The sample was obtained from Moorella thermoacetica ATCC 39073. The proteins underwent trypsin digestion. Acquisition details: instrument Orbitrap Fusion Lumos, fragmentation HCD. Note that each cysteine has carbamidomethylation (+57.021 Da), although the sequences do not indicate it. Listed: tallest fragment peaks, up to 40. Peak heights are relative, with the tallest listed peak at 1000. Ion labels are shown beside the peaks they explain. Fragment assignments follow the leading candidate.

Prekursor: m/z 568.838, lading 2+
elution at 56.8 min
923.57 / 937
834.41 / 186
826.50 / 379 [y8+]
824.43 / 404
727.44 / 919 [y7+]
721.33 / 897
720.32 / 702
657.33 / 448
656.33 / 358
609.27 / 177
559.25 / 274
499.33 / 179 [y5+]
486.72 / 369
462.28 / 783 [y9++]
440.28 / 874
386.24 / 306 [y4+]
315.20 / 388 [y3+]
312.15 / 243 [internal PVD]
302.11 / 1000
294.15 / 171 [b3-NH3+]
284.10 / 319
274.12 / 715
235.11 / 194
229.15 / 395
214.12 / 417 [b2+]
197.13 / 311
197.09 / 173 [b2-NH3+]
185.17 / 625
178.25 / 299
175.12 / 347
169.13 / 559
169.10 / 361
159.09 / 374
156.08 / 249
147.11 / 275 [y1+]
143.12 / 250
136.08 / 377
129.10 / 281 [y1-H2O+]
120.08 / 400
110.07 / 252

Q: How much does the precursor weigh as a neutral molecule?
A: Evaluating 2 × (m/z − 1.00728) gives 1135.661 Da.

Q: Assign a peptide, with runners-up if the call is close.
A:
* VNPVDIIAPAK (very high)

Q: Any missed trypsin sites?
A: Missed sites: 0.